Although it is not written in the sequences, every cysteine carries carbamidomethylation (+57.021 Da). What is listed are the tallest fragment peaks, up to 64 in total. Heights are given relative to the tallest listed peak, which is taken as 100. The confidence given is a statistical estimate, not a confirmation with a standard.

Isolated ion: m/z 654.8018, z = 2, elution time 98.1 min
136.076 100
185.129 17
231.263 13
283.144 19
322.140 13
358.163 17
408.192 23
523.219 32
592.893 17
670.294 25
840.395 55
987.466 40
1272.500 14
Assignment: ASYFGLFDTCK (99%)
Formula: C60H85N13O18S | Theoretical neutral mass: 1307.5856 Da | Intensity explained: 75% | Cleavages seen: 5 of 10 | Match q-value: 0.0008 | Order not fixed by the main ion series: A1-Y3, G5-L6, T9-K11
Matched peaks: 136.076 = imm(Y) | 322.140 = b3 | 408.192 = y3 | 523.219 = y4 | 670.294 = y5 | 840.395 = y7 | 987.466 = y8

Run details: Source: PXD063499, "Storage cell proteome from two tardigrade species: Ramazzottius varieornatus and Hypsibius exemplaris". The study covers Ramazzottius varieornatus and Hypsibius exemplaris. Sample details: material: storage cells; treatment: starved 48 h. The proteins were cleaved with trypsin. Measured on Orbitrap Exploris 480 (HCD).